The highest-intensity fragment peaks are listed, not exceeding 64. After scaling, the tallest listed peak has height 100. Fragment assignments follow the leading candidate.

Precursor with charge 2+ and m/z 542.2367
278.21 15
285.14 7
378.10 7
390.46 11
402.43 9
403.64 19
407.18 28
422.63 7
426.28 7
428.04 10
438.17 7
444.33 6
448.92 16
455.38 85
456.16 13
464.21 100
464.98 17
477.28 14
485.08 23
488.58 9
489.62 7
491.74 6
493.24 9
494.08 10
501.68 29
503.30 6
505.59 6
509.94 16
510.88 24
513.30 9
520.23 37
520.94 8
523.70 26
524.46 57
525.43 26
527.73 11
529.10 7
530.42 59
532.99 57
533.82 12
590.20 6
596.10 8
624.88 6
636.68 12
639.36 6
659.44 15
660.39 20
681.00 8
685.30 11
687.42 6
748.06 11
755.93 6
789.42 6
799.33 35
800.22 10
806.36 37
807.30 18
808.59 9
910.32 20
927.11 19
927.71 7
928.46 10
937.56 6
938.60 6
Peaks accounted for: y2 = 278.21 | y3 = 407.18 | y5 = 685.30 | y6 = 799.33 | y7^2 = 464.21 | b3 = 285.14 | b7 = 806.36 | y7-NH3 = 910.32 | y7-H2O^2 = 455.38 | b7-NH3 = 789.42 | precursor-H2O^2 = 532.99 | y6 13C = 800.22 | b7 13C = 807.30
Call: GVQNM[+15.9949]MEMK
Match probability: 0.90
Alternative assignments: GVQNMM[+15.9949]EMK (0.05)
The fragments leave the site open.
PTMs: oxidation on M5
Molecular formula: C42H74N12O15S3
Protein match: Elongation factor 2 (Tb10.70.2650, Q38BE4)
Location: 656-664
Neutral mass: 1082.459 Da
Residues the ladder does not order: G1-V2, M5-M6, M8-K9

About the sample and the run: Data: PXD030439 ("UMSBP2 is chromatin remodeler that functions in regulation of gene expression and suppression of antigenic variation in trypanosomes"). Sample organism: Trypanosoma brucei. Sample details: material: cell lysate; treatment: affinity pull-down with TbUMSBP2 bait; extract: high-salt eluate, SDS-PAGE gel band, tryptic digest. Digestion: trypsin. The mass spectrometer used was LTQ Orbitrap, with CID as the fragmentation method. Expect fragment mass errors of up to 0.5 m/z.